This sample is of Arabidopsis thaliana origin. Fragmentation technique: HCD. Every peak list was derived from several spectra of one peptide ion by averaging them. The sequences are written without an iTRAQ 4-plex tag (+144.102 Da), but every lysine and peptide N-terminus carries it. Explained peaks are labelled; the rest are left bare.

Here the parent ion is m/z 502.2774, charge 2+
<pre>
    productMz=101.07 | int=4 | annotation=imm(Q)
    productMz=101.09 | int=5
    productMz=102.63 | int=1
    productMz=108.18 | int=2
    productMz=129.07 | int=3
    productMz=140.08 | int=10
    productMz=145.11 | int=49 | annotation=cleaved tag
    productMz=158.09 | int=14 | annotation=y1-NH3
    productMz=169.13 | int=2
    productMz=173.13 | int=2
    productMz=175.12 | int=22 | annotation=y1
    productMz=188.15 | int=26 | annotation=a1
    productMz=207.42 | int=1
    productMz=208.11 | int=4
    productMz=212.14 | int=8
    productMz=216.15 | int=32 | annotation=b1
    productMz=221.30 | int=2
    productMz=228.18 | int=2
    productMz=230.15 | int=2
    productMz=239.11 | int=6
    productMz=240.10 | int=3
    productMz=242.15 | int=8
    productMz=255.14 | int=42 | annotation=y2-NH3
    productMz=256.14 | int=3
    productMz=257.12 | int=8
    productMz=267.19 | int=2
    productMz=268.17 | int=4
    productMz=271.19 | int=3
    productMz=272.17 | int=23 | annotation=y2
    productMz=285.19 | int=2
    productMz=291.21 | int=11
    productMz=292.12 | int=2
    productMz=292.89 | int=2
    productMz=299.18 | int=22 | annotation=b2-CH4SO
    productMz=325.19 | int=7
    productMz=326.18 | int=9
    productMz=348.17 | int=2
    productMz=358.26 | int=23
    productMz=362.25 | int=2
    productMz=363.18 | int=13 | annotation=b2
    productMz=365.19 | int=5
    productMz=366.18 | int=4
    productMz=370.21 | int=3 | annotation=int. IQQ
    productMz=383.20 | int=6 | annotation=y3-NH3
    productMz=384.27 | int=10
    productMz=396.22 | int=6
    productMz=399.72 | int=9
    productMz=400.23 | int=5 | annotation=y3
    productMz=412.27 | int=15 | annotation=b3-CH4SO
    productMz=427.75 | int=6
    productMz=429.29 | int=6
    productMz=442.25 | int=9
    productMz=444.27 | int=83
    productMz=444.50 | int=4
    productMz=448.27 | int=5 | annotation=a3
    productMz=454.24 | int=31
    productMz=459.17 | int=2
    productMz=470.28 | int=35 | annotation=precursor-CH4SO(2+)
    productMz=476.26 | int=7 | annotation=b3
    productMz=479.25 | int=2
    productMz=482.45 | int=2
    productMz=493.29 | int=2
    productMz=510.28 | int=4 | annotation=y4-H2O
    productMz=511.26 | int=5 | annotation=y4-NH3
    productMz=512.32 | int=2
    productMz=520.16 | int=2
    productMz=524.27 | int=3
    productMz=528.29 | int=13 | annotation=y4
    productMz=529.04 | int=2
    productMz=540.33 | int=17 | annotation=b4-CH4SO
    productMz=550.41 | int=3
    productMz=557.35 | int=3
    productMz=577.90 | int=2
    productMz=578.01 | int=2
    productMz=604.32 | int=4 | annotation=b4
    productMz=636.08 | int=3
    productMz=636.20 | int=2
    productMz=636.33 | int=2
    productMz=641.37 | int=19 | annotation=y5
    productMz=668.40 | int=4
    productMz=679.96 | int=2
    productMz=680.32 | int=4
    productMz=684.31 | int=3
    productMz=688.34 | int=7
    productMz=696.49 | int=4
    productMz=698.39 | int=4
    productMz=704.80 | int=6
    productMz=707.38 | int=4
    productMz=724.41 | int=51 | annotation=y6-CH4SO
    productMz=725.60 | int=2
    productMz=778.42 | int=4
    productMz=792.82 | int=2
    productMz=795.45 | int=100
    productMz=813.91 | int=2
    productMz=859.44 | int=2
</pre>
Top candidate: AM[Oxidation]IQQPR (very high)
Mods: oxidation on M2; Chemical formula: C39[13C]3H74N13[15N]O12S; Theoretical neutral mass: 1002.5402 Da; Source protein: ATP-dependent Clp protease proteolytic subunit-related protein 3, chloroplastic (CLPR3, Q8L770); Organism: Arabidopsis thaliana; Residues the ladder does not order: none